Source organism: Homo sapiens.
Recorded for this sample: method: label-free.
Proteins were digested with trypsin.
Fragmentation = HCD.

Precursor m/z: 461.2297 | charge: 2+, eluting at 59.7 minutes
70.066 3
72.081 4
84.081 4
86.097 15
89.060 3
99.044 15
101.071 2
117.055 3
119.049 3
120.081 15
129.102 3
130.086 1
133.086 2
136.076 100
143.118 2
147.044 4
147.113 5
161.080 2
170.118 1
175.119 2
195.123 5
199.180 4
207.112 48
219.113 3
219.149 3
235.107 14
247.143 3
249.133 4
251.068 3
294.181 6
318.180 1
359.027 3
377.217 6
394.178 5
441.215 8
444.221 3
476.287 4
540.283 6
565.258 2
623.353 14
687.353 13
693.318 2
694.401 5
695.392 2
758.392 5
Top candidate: YAFVM[Oxidation]FK, 99%
PTMs: oxidation on M5 | Formula: C46H64N8O10S | Theoretical neutral mass: 920.4466 Da | Mass error: -1.9 ppm | Cleavages seen: 6 of 6 | Species: Homo sapiens | Measured neutral mass: 920.445 Da | Order taken from the database: none
Labelled peaks:
mz,ion
147.113,y1
294.181,y2
441.215,y3
540.283,y4
687.353,y5
758.392,y6
235.107,b2
129.102,y1-H2O
130.086,y1-NH3
377.217,y3-CH4SO
476.287,y4-CH4SO
623.353,y5-CH4SO
207.112,a2
219.113,internal-AF
219.149,internal-FV-CO
247.143,internal-FV
318.180,internal-AFV
394.178,internal-FVM[Oxidation]
72.081,imm. V
84.081,imm. K-NH3
120.081,imm. F
136.076,imm. Y